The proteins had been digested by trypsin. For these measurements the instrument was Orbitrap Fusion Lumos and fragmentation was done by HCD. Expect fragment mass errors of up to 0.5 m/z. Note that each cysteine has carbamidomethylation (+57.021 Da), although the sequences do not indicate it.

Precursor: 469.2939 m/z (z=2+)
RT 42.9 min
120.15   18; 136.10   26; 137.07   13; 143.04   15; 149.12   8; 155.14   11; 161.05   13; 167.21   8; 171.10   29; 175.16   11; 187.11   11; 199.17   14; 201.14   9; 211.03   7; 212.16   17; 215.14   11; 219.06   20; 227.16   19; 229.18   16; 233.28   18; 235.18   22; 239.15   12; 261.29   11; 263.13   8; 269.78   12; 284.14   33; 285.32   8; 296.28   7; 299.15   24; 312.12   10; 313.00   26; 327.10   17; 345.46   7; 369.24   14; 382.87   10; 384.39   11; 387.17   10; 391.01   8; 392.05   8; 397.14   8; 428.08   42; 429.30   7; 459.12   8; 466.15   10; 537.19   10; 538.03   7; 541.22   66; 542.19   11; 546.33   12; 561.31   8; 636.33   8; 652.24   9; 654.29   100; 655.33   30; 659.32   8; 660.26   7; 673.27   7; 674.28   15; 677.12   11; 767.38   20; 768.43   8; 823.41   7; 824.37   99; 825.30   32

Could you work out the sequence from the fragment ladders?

At charge 2+, a precursor m/z of 469.2939 gives a neutral mass of 936.573 Da.

y series (read from the C-terminus; start 19.018, water plus a proton):
y ion 155.14: +136.12 = an unread stretch
y ion 212.16: +57.02 = G
y ion 327.10: +114.94 = D
y ion 428.08: +100.98 = T
y ion 541.22: +113.14 = L/I
y ion 654.29: +113.07 = L/I
y ion 767.38: +113.09 = L/I
y ion 824.37: +56.99 = G
Final y -> MH+: 113.21 = L/I

b ladder, starting at 1.007 for a proton, read from the N-terminus:
b2 171.10: +170.09 = a mass that would fit A + V, or G + L/I
b3 284.14: +113.04 = L/I
b4 397.14: +113.00 = L/I

Putting the steps together: LGLLLTDG<gap 136.12>. This is not a full sequence. I and L are not distinguished.

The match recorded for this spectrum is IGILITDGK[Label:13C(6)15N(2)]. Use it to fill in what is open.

136.12 = K[Label:13C(6)15N(2)] (calculated 136.109)
Total: 936.574 Da calculated, 936.573 Da from the precursor.

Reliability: almost certain
Peaks accounted for: a2 (143.04) | y1 (155.14) | b2 (171.10) | y2 (212.16) | b3 (284.14) | y3 (327.10) | a4 (369.24) | y7²⁺ (384.39) | b4 (397.14) | y4 (428.08) | y5 (541.22) | y5+i (542.19) | y6-H2O (636.33) | y6 (654.29) | y6+i (655.33) | y7 (767.38) | y7+i (768.43) | y8 (824.37) | y8+i (825.30)